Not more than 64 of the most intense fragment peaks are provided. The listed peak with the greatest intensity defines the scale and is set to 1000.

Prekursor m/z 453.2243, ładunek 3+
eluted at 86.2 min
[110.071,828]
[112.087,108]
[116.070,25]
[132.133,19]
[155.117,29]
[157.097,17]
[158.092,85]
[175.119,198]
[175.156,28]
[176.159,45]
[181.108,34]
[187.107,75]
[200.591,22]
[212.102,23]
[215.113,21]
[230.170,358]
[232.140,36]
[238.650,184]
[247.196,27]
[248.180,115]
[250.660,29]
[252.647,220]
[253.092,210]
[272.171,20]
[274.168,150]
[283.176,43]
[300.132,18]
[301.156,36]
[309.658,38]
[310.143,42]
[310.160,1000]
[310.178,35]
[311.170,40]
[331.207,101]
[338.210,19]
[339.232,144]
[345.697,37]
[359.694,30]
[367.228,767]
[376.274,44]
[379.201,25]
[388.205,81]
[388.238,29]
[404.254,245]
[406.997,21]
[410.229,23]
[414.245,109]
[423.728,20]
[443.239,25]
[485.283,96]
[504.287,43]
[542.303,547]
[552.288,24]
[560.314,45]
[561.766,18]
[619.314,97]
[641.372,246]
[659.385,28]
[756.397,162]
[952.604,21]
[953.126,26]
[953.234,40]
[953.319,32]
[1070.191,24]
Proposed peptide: [TMT6plex]-HHDVGAT[Phospho]VGR
Confidence: 0.99
Not ruled out: none in contention
Elemental formula: C51[13C]4H90N18[15N]O19P | Calculated mass: 1356.6503 Da | Precursor error: +0.6 ppm | Matched intensity: 76% | Order not shown by the fragments: none
Peak annotations: 110.071: Imm-H, 112.087: Imm-R-NH3, 157.097: internal VG, 158.092: y(1)-NH3, 175.119: y(1), 215.113: y(2)-NH3, 230.170: intact tag, 232.140: y(2), 252.647: b(2)++, 253.092: internal HD, 301.156: b(3)-H2O++, 310.160: b(3)++, 331.207: y(3), 339.232: a(1), 359.694: b(4)++, 367.228: b(1), 379.201: b(5)-H2O++, 388.205: b(5)++, 414.245: y(4)-H3PO4, 423.728: b(6)++, 485.283: y(5)-H3PO4, 504.287: b(2), 542.303: y(6)-H3PO4, 619.314: b(3), 641.372: y(7)-H3PO4, 756.397: y(8)-H3PO4

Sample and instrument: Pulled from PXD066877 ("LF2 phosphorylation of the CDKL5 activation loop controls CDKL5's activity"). Sample species: Chlamydomonas reinhardtii. Conditions of this sample: method: TMT 6-plex, Q Exactive Plus. Protein cleavage by trypsin. Precursors were fragmented using HCD.